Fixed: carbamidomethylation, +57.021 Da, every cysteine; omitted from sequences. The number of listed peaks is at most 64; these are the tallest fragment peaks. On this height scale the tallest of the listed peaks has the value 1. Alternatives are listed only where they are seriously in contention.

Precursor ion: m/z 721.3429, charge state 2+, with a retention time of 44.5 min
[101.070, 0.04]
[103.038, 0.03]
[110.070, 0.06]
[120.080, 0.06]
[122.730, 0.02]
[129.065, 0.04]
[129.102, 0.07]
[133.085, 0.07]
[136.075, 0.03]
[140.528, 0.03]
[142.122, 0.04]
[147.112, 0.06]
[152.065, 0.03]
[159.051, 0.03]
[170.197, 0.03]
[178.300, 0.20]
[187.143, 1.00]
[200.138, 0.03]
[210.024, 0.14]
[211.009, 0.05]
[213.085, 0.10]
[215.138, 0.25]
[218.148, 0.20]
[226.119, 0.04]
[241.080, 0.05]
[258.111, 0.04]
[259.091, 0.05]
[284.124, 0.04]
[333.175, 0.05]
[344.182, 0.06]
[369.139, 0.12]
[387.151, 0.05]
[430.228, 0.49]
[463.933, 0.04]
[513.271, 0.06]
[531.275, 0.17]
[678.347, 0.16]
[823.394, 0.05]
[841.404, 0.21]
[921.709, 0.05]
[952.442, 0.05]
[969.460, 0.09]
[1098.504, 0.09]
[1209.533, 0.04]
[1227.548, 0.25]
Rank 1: TIEEQYFTPDAK (near certain)
Formula: C65H96N14O23 | Monoisotopic mass: 1440.6773 Da | Explained intensity: 80% | Bond coverage: 10 of 11 | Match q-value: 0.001 | Observed mass: 1440.671 Da | Residues the ladder does not order: T1-I2
Fragment assignments:
- immonium Q, 101.07
- immonium F, 120.08
- y_1-H2O, 129.10
- immonium Y, 136.08
- y_1, 147.11
- a_2, 187.14
- y_2-H2O, 200.14
- internal PD, 213.09
- b_2, 215.14
- y_2, 218.15
- internal EE-H2O, 241.08
- internal EE, 259.09
- internal PDA, 284.12
- y_3, 333.18
- b_3, 344.18
- internal EEQ-H2O, 369.14
- internal EEQ, 387.15
- y_4, 430.23
- y_5, 531.28
- y_6, 678.35
- y_7-H2O, 823.39
- y_7, 841.40
- y_8-NH3, 952.44
- y_8, 969.46
- y_9, 1098.50
- y_10-H2O, 1209.53
- y_10, 1227.55

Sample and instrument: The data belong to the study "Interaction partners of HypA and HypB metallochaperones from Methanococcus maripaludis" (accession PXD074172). Sample: Methanococcus maripaludis. Recorded for this sample: material: Strep-Tactin affinity-purified protein complexes. The peptides result from digestion with trypsin. Source instrument: Orbitrap Fusion Lumos.